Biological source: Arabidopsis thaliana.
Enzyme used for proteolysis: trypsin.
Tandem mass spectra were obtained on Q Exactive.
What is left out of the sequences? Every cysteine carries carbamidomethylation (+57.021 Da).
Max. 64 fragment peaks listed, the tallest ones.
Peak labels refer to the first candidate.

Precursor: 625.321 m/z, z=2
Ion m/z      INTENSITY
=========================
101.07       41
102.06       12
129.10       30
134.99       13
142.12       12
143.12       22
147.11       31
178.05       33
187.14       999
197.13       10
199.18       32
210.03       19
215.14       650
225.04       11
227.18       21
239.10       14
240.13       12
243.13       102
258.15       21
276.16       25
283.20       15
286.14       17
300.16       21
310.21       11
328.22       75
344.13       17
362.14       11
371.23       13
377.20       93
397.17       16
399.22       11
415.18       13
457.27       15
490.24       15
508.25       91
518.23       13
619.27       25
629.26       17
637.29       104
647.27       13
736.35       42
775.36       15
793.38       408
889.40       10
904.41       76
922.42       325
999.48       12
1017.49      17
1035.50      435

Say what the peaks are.
147.11 -> y1; 276.16 -> y2; 377.20 -> y3; 508.25 -> y4; 637.29 -> y5; 736.35 -> y6; 793.38 -> y7; 922.42 -> y8; 1035.50 -> y9; 215.14 -> b2; 328.22 -> b3; 457.27 -> b4; 129.10 -> y1-H2O; 258.15 -> y2-H2O; 490.24 -> y4-H2O; 619.27 -> y5-H2O; 775.36 -> y7-H2O; 904.41 -> y8-H2O; 1017.49 -> y9-H2O; 197.13 -> b2-H2O; 310.21 -> b3-H2O; 187.14 -> a2; 199.18 -> internal LL-CO; 227.18 -> internal LL; 243.13 -> internal LE; 286.14 -> internal EGV; 300.16 -> internal LEG; 344.13 -> internal EMT-H2O; 362.14 -> internal EMT; 399.22 -> internal LEGV; 415.18 -> internal EGVE; 102.06 -> E immonium

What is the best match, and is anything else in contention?
TLLEGVEMTEK (high)

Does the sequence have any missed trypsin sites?
The peptide contains none.

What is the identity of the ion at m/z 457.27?
m/z 457.27 is b4: the first 4 residues (TLLE), charge 1+.

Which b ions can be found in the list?
b2, b3 and b4.

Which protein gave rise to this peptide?
GrpE protein homolog 2, mitochondrial (Mge2, Q8LB47), residues 238 to 248 (other genes whose proteins hold it: 2).